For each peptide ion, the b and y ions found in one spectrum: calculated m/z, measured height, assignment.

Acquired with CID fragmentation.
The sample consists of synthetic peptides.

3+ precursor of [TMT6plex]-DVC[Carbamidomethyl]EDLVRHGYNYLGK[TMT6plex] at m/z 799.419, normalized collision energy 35
345.197 : 18 b1 | 376.276 : 25 y1 | 433.297 : 11 y2 | 444.266 : 7 b2 | 546.381 : 7 y3 | 590.819 : 7 y8++ | 604.296 : 7 b3 | 608.813 : 7 b8++
668.870 : 29 y9++ | 677.343 : 4 b9++ | 705.854 : 7 b10++ | 709.445 : 11 y4 | 718.404 : 4 y10++ | 733.339 : 14 b4 | 774.946 : 100 y11++ | 787.385 : 14 b11++
823.488 : 18 y5 | 832.460 : 21 y12++ | 844.407 : 11 b12++ | 848.366 : 61 b5 | 896.981 : 7 y13++ | 925.938 : 4 b13++ | 961.450 : 11 b6 | 976.996 : 14 y14++
982.480 : 11 b14++ | 986.551 : 7 y6 | 1010.991 : 18 b15++ | 1026.530 : 32 y15++ | 1043.572 : 18 y7 | 1060.518 : 7 b7 | 1180.631 : 11 y8

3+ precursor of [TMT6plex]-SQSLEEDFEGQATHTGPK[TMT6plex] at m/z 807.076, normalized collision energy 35
317.202 : 1 b1 | 376.276 : 22 y1 | 384.732 : 8 y5++ | 435.256 : 3 y6++ | 445.261 : 3 b2 | 470.774 : 9 y7++ | 473.328 : 27 y2 | 530.350 : 45 y3
532.293 : 7 b3 | 534.804 : 4 y8++ | 563.314 : 12 y9++ | 627.836 : 5 y10++ | 631.398 : 42 y4 | 645.377 : 14 b4 | 701.370 : 28 y11++ | 758.883 : 7 y12++
768.457 : 23 y5 | 774.419 : 100 b5 | 823.405 : 4 y13++ | 869.504 : 14 y6 | 887.926 : 4 y14++ | 894.916 : 12 b14++ | 903.462 : 8 b6 | 940.541 : 5 y7
944.468 : 9 y15++ | 945.439 : 34 b15++ | 973.950 : 9 b16++ | 987.984 : 4 y16++ | 1018.489 : 27 b7 | 1022.477 : 11 b17++ | 1052.013 : 3 y17++ | 1068.600 : 3 y8
1125.621 : 4 y9 | 1165.557 : 7 b8 | 1254.664 : 1 y10 | 1294.600 : 12 b9 | 1351.621 : 5 b10 | 1479.680 : 5 b11 | 1550.717 : 4 b12 | 1651.765 : 7 b13

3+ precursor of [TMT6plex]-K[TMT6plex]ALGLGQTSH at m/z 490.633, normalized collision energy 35
156.077 : 23 y1 | 243.109 : 7 y2 | 294.218 : 3 b1++ | 329.736 : 5 b2++ | 344.156 : 5 y3 | 386.278 : 9 b3++ | 406.717 : 1 y8++ | 414.789 : 7 b4++
442.235 : 6 y9++ | 471.331 : 38 b5++ | 472.215 : 6 y4 | 499.842 : 11 b6++ | 529.237 : 5 y5 | 563.871 : 52 b7++ | 587.428 : 2 b1 | 614.395 : 62 b8++
642.321 : 4 y6 | 657.911 : 100 b9++ | 658.465 : 78 b2 | 699.342 : 3 y7 | 771.549 : 1 b3 | 812.426 : 1 y8

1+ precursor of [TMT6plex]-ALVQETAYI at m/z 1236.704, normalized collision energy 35
414.291 : 9 b2 | 513.360 : 14 b3 | 641.418 : 15 b4 | 770.461 : 32 b5 | 871.509 : 41 b6 | 942.546 : 77 b7 | 1105.609 : 100 b8

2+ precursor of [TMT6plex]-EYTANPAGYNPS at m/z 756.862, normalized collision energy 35
317.146 : 36 y3 | 359.213 : 2 b1 | 480.209 : 5 y4 | 522.276 : 3 b2 | 537.230 : 9 y5 | 608.267 : 2 y6 | 623.324 : 5 b3 | 694.361 : 17 b4
705.320 : 67 y7 | 808.404 : 56 b5 | 819.363 : 6 y8 | 890.400 : 2 y9 | 905.457 : 1 b6 | 976.494 : 25 b7 | 991.448 : 3 y10 | 1033.515 : 20 b8
1154.511 : 2 y11 | 1196.578 : 97 b9 | 1310.621 : 100 b10

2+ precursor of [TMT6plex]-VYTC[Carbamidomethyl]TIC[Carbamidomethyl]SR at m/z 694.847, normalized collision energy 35
262.151 : 3 y2 | 329.239 : 38 b1 | 422.182 : 6 y3 | 492.302 : 20 b2 | 530.731 : 2 y8++ | 535.266 : 5 y4 | 593.350 : 13 b3 | 636.313 : 8 y5
753.380 : 9 b4 | 796.344 : 15 y6 | 854.428 : 25 b5 | 897.392 : 31 y7 | 967.512 : 32 b6 | 1060.455 : 100 y8 | 1127.543 : 14 b7 | 1214.575 : 9 b8